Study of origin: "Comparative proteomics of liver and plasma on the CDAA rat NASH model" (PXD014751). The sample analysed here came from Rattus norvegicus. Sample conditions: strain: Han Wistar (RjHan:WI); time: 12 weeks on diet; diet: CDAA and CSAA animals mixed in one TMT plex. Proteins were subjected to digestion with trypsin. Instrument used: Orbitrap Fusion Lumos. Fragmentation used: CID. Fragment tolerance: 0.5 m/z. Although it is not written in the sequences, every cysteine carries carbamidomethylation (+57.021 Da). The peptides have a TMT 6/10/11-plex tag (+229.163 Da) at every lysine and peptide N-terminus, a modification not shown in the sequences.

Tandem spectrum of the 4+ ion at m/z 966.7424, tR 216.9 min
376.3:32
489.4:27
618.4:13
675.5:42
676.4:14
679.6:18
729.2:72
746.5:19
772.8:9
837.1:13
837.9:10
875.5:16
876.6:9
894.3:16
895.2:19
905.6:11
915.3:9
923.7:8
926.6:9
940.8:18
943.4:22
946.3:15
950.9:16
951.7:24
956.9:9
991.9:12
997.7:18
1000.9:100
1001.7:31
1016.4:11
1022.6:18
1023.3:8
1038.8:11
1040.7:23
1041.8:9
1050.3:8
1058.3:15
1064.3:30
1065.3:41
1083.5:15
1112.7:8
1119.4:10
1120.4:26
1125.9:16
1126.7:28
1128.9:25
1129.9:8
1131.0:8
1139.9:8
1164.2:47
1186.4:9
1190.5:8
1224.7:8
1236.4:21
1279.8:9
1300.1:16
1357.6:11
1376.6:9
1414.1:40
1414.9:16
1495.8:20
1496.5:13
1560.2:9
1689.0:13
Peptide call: LQGTRENDDVVSEDLVQQDVQDLYEAGELK (secure, 99%)
PTMs: only the fixed ones
Error: -1.9 ppm
Explained intensity: 43%
Backbone bonds with an ion: 16 of 29
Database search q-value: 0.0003
Neutral mass: 3862.940 Da
Peptide ends: one end was not made by the enzyme
Order not shown by the fragments: L1-V10, D14-L15, V20-Q21, D22-L23
Identified fragments:
376.3,y1
489.4,y2
618.4,y3
675.5,y4
746.5,y5
875.5,y6
1357.6,b10
679.6,b10 2+
729.2,b11 2+
772.8,b12 2+
837.1,b13 2+
950.9,b15 2+
1000.9,b16 2+
1128.9,b18 2+
1186.4,b19 2+
1300.1,b21 2+
1414.1,b23 2+
1560.2,b25 2+
1038.8,y7 or y16 2+
676.4,y4 M+1
876.6,y6 M+1